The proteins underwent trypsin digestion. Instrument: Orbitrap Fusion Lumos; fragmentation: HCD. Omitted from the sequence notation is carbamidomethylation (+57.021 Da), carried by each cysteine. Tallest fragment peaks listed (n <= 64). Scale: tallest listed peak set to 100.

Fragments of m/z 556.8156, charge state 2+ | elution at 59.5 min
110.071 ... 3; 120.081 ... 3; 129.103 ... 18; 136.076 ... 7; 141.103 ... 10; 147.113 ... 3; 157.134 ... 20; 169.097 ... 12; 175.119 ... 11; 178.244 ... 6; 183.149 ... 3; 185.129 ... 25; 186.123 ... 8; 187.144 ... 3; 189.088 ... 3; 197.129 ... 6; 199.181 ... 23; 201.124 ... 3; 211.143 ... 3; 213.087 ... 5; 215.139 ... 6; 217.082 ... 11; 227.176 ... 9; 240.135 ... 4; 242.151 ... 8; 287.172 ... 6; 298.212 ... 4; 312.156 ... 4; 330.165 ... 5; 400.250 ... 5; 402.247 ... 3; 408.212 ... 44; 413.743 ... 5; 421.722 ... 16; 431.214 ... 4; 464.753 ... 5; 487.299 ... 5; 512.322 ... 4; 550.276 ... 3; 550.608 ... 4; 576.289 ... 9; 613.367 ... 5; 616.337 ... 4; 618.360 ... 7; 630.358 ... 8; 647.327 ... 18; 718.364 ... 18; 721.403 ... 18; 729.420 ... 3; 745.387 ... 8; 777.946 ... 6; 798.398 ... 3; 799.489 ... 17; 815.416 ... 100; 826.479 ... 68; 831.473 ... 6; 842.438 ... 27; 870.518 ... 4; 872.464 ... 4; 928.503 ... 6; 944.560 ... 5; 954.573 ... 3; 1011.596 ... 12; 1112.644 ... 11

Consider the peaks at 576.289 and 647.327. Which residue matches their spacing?
The residue mass of alanine (A) is 71.037, which matches the gap of 71.038.

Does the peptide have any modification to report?
Modifications to report: none.

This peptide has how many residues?
11 residues long.

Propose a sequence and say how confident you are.
AIIPAAGWGTR
Estimated confidence: 99%
Other contenders: none

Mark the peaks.
175.119 [y(1)], 576.289 [y(5)], 647.327 [y(6)], 718.364 [y(7)], 815.416 [y(8)], 408.212 [y(8)²⁺], 928.503 [y(9)], 464.753 [y(9)²⁺], 185.129 [b(2)], 298.212 [b(3)], 157.134 [a(2)], 240.135 [int(PAA)]
Apparently also in the isolation window: ILSEITGKPLEQIAR, 3+, precursor 556.66. Ions: 227.176 [b(2)], 487.299 [y(4)], 826.479 [y(7)], 954.573 [y(8)], 1011.596 [y(9)], 1112.644 [y(10)]